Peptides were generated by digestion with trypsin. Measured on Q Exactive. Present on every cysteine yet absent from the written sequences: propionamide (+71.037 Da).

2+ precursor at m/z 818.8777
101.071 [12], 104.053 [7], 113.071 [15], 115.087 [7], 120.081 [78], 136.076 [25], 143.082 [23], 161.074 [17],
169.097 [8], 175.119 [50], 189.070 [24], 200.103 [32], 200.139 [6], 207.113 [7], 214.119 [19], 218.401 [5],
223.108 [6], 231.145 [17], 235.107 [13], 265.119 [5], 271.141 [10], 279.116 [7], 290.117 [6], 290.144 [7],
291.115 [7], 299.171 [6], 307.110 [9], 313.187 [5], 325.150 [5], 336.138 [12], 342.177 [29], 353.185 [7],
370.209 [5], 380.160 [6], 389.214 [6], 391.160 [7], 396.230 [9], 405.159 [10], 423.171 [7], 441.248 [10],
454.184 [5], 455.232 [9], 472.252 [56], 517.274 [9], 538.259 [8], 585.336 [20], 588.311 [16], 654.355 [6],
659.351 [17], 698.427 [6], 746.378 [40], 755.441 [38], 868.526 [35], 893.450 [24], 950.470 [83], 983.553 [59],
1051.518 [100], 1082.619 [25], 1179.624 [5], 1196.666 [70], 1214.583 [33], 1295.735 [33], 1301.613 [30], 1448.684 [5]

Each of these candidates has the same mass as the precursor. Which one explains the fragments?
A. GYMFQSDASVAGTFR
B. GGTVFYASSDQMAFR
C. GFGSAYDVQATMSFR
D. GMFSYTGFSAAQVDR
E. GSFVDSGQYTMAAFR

Answer: D

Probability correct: 99%
Fragment annotation:
| m/z | ion |
|---|---|
| 175.119 | y1 +R |
| 290.144 | y2 +D |
| 389.214 | y3 +V |
| 517.274 | y4 +Q |
| 588.311 | y5 +A |
| 659.351 | y6 +A |
| 746.378 | y7 +S |
| 893.450 | y8 +F |
| 950.470 | y9 +G |
| 1051.518 | y10 +T |
| 1214.583 | y11 +Y |
| 1301.613 | y12 +S |
| 1448.684 | y13 +F |
| 189.070 | b2 +GM |
| 336.138 | b3 +F |
| 423.171 | b4 +S |
| 405.159 | b4-H2O |
| 161.074 | a2 |
| 115.087 | int(AA-CO) |
| 143.082 | int(AA) |
| 200.103 | int(AQ) |
| 207.113 | int(FS-CO) |
| 235.107 | int(FS) |
| 265.119 | int(YT) |
| 271.141 | int(AAQ) |
| 279.116 | int(MF) |
| 299.171 | int(AQV) |
| 370.209 | int(AAQV) |
| 101.071 | immonium Q |
| 104.053 | immonium M |
| 120.081 | immonium F |
| 136.076 | immonium Y |